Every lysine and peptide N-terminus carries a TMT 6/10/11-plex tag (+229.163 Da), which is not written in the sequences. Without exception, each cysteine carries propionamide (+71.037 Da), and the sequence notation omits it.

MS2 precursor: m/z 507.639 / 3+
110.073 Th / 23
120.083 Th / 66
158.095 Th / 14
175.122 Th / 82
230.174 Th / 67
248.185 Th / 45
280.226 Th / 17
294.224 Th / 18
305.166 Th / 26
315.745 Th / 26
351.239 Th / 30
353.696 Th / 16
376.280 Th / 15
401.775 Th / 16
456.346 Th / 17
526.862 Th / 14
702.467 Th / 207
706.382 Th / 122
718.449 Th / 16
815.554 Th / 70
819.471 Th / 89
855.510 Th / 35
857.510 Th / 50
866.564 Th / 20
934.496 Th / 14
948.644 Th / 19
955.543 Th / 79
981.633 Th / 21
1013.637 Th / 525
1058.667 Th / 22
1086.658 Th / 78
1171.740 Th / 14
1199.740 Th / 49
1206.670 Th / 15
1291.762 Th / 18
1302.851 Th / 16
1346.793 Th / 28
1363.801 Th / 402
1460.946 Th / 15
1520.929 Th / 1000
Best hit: KDIPCIFR (confidence 99%)
Modifications: only the fixed ones | Calculated mass: 1519.8951 Da | Bond coverage: 7 of 7 | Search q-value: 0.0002 | Taxon: Mus musculus | Residues whose order the peaks leave open: none
Annotated peaks:
| m/z | ion |
|---|---|
| 175.122 | y1 |
| 305.166 | y4++ |
| 706.382 | y5 |
| 353.696 | y5++ |
| 819.471 | y6 |
| 934.496 | y7 |
| 294.224 | b1++ |
| 702.467 | b2 |
| 815.554 | b3 |
| 1086.658 | b5 |
| 1199.740 | b6 |
| 158.095 | y1-NH3 |
| 1058.667 | a5 |
| 1171.740 | a6 |
| 1520.929 | prec |
| 120.083 | F immonium |
| 230.174 | tag ion |

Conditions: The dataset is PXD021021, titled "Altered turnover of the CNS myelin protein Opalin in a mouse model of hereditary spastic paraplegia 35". This sample is of Mus musculus origin. Sample conditions: material: brain myelin; mixed conditions: wild type and FA2H knockout at 6, 13 and 17 months. enzyme=trypsin. The instrument was LTQ Orbitrap Velos. Fragment m/z values are singly charged equivalents where a charge could be assigned, and as recorded otherwise.